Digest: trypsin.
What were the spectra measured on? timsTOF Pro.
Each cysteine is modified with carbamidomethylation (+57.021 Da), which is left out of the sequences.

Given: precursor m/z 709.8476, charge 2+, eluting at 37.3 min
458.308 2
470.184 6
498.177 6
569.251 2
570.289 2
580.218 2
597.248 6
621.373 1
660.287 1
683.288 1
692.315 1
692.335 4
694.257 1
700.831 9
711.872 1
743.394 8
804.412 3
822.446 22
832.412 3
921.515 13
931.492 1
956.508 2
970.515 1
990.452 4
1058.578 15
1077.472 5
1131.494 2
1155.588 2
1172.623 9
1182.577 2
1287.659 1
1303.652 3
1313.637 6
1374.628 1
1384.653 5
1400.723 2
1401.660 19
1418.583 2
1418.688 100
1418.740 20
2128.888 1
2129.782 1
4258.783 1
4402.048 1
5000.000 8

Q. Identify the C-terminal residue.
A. It is arginine (R).

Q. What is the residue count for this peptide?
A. Length: 12 residues.

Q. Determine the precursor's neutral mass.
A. 1417.681 Da, calculated as (m/z − 1.00728) × 2.

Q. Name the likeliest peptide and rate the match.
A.
#1 DMNHVNSYGIIR (99%)

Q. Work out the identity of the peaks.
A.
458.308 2 y4
470.184 6 a4
498.177 6 b4
569.251 2 a5
570.289 2 none
580.218 2 b5-NH3
597.248 6 b5
621.373 1 y5
660.287 1 none
683.288 1 none
692.315 1 none
692.335 4 none
694.257 1 b6-NH3
700.831 9 prec-H2O^2
711.872 1 none
743.394 8 none
804.412 3 none
822.446 22 y7
832.412 3 none
921.515 13 y8
931.492 1 none
956.508 2 none
970.515 1 none
990.452 4 none
1058.578 15 y9
1077.472 5 none
1131.494 2 b10
1155.588 2 y10-NH3
1172.623 9 y10
1182.577 2 none
1287.659 1 none
1303.652 3 y11
1313.637 6 none
1374.628 1 none
1384.653 5 none
1400.723 2 none
1401.660 19 none
1418.583 2 none
1418.688 100 prec
1418.740 20 none
2128.888 1 none
2129.782 1 none
4258.783 1 none
4402.048 1 none
5000.000 8 none

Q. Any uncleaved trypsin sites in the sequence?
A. None.

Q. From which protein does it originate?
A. Pre-mRNA-processing-splicing factor 8 (XAT740_LOCUS2869, A0A813SPT7, Adineta ricciae), residues 1069 to 1080; it is shared, with other genes numbering 10.

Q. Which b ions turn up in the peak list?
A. b4, b5 and b10.